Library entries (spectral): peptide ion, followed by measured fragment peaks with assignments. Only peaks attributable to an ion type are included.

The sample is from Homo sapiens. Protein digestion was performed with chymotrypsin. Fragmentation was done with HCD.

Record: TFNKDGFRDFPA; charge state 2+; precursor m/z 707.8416
187.108 74 y2
221.129 80 a2
249.124 31 b2
363.168 19 b3
526.764 15 y9(2+)
583.785 40 y10(2+)
606.293 15 b5
657.320 13 y11(2+)
698.838 13 precursor-H2O(2+)
699.334 21 precursor-NH3(2+)
809.397 72 y7
924.424 100 y8
1052.520 36 y9
1081.510 15 b9
1166.563 48 y10
1200.583 13 a10
1228.579 30 b10
Estimated confidence: 0.99

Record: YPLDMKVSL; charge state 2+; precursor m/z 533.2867
132.102 7 y1
136.076 42 Imm-Y
183.149 15 int(PL-CO)
201.124 3 y2-H2O
211.144 10 int(PL)
215.139 23 y4-NH3(2+)
219.134 21 y2
229.119 3 int(LD)
233.129 20 a2
260.143 5 int(MK)
261.124 16 b2
326.172 8 int(PLD)
375.170 4 int(DMK)
442.750 5 y8-H2O(2+)
446.298 6 y4
451.756 100 y8(2+)
457.213 4 int(PLDM)
474.239 12 int(DMKV)
488.255 6 int(LDMK)
489.235 4 b4
577.339 13 y5
585.308 8 int(PLDMK)
620.277 3 b5
674.355 8 y6-H2O
684.376 12 int(PLDMKV)
692.366 32 y6
748.371 5 b6
805.450 30 y7
829.429 5 b7-H2O
847.439 5 b7
902.503 15 y8
Estimated confidence: 0.99

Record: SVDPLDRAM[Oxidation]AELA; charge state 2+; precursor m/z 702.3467
159.113 100 a2
187.108 61 b2
201.088 11 int(AE)
203.140 56 y2
215.104 4 int(VD)
215.140 4 int(EL-CO)
219.081 4 int(AM[Oxidation])
225.124 4 int(EL-H2O)
243.135 7 int(EL)
302.136 45 b3
314.173 12 y3-H2O
326.173 8 int(DPL)
348.124 4 int(M[Oxidation]AE)
399.189 4 b4
441.200 4 int(DPLD)
501.242 4 b9(2+)
527.756 4 b10-H2O(2+)
536.761 8 b10(2+)
551.784 17 y10(2+)
592.277 6 b11-H2O(2+)
601.283 21 b11(2+)
657.825 5 b12(2+)
700.348 10 int(PLDRAM[Oxidation])
777.396 5 y7
783.403 5 b7
836.430 6 b8-H2O
854.440 7 b8
892.423 10 y8
1001.476 16 b9
1005.508 5 y9
1038.562 17 y10-CH4SO
1072.514 11 b10
1102.561 45 y10
1137.559 9 b11-CH4SO
1153.589 10 y11-CH4SO
1201.557 48 b11
1217.588 28 y11
Estimated confidence: 0.99

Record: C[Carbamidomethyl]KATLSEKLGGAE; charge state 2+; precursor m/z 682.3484
133.043 14 a1
148.061 15 y1
173.129 5 int(LS-CO)
186.088 5 int(GGA)
201.124 7 int(LS)
219.098 10 y2
228.135 10 int(LGG)
271.123 38 b2-H2O
272.107 41 b2-NH3
289.134 59 b2
299.172 6 int(LGGA)
333.142 9 y4
342.161 11 b3-H2O
343.145 6 b3-NH3
360.171 57 b3
443.209 8 b4-H2O
446.226 9 y5
458.263 8 int(LSEK)
461.219 19 b4
507.276 6 b9-H2O(2+)
516.284 7 b9(2+)
544.794 5 b10(2+)
546.309 6 a5
556.294 10 b5-H2O
574.303 13 b5
574.323 15 y6
599.818 6 b12-H2O(2+)
602.335 17 y12(2+)
608.824 14 b12(2+)
661.337 9 b6
673.345 43 precursor-H2O(2+)
703.364 19 y7
790.395 74 y8
903.481 42 y9
918.474 9 b8
986.520 5 y10-H2O
1004.529 69 y10
1013.549 6 b9-H2O
1031.559 10 b9
1057.556 11 y11-H2O
1075.566 100 y11
Estimated confidence: 0.99